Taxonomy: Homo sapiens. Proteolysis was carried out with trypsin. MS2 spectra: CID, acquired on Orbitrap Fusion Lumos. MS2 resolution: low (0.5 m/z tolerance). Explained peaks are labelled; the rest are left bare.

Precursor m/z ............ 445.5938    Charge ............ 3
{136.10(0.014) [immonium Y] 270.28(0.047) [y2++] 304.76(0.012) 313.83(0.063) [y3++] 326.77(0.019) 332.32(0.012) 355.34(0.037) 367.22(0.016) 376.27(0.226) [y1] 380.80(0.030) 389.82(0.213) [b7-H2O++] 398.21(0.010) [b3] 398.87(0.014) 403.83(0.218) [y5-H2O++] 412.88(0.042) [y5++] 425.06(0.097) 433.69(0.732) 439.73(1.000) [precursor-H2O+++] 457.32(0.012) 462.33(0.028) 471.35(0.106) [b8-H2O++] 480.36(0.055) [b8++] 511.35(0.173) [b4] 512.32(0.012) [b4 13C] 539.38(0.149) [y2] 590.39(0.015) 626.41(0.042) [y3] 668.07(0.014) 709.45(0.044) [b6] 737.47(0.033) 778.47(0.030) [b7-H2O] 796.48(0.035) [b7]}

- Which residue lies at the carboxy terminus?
  That is lysine (K).

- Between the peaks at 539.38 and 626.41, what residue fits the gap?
  The spacing of 87.03 matches serine (S), whose residue mass is 87.03.

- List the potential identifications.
  1. HFLIPTSYK(tmt) (very strong, 99%)